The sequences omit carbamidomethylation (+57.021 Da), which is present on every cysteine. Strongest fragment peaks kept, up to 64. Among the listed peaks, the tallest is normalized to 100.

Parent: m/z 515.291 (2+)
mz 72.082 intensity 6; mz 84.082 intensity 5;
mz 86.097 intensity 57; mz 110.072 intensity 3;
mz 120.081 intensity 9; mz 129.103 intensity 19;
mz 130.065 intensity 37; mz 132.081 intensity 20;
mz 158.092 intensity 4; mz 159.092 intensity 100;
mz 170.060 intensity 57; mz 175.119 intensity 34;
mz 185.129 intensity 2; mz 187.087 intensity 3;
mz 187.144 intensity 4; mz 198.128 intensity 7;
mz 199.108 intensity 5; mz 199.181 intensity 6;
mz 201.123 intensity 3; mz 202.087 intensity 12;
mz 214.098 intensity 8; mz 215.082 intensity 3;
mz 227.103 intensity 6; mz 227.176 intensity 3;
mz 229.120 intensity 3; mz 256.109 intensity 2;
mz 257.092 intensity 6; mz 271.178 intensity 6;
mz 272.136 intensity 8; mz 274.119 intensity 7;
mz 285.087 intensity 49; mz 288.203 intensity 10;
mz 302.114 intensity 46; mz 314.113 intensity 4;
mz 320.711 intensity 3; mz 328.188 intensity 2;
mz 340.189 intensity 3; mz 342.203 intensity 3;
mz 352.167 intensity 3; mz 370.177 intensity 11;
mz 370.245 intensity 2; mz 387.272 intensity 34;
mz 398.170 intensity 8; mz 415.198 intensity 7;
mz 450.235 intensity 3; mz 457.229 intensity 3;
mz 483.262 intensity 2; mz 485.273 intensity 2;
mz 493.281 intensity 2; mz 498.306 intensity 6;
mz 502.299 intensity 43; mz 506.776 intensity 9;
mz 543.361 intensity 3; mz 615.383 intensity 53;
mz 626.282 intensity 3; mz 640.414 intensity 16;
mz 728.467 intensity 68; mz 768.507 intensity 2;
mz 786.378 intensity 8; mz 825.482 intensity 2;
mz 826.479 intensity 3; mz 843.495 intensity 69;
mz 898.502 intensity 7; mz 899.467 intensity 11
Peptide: WDLLDVLR
Match confidence: 0.99
Lower-ranked matches: none
Formula: C48H76N12O13
Calculated mass: 1028.5655 Da
Intensity explained: 62%
Bonds covered: 7 of 7
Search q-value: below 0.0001
Measured neutral mass: 1028.567 Da
Ion assignments:
m/z 72.082: immonium V
m/z 86.097: immonium L/I
m/z 158.092: y(1)-NH3
m/z 159.092: immonium W
m/z 175.119: y(1)
m/z 199.181: LL-CO internal
m/z 201.123: DL-CO internal
m/z 227.176: LL internal
m/z 229.120: DL internal
m/z 271.178: y(2)-NH3
m/z 274.119: a(2)
m/z 288.203: y(2)
m/z 302.114: b(2)
m/z 328.188: LDV internal
m/z 342.203: DLL internal
m/z 370.245: y(3)-NH3
m/z 387.272: y(3)
m/z 415.198: b(3)
m/z 457.229: DLLD internal
m/z 485.273: y(4)-NH3
m/z 502.299: y(4)
m/z 506.776: precursor-NH3++
m/z 615.383: y(5)
m/z 728.467: y(6)
m/z 825.482: y(7)-H2O
m/z 843.495: y(7)

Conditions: The sample was obtained from Photorhabdus laumondii. The protease here was trypsin. Instrument used: Q Exactive.